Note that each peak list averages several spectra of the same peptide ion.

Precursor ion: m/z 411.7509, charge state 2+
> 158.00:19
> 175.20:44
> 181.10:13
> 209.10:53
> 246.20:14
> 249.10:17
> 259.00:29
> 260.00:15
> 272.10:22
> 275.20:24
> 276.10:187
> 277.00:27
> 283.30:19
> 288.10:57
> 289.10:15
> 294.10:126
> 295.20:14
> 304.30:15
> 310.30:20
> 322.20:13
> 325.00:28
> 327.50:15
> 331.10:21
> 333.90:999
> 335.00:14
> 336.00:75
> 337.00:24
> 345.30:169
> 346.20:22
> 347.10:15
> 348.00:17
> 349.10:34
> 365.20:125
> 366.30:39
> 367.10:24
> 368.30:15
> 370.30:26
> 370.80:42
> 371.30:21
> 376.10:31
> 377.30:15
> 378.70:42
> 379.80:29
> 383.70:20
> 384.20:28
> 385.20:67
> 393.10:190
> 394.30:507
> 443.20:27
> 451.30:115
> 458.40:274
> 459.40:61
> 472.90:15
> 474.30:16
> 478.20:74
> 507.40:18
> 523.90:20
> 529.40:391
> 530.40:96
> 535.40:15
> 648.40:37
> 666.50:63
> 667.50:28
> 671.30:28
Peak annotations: 175.20 (y1), 288.10 (y2), 345.30 (y3), 458.40 (y4), 529.40 (y5), 666.50 (y6), 333.90 (y6(2+)), 294.10 (b3), 365.20 (b4), 478.20 (b5), 276.10 (b3-18), 366.30 (b4 iso1), 459.40 (y4 iso1), 530.40 (y5 iso1), 667.50 (y6 iso1)
ID: GVHAIGIR
Est. probability: 99%
PTMs: none
Formula: C36H63N13O9
Calculated mass: 821.4872 Da
Share of listed intensity explained: 58%
Bonds covered: 6 of 7
Taxon: Schizosaccharomyces pombe
Residues whose order the peaks leave open: G1-V2

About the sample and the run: The origin of the sample is Schizosaccharomyces pombe. Fragmentation by CID. Fragment tolerance: 0.5 m/z.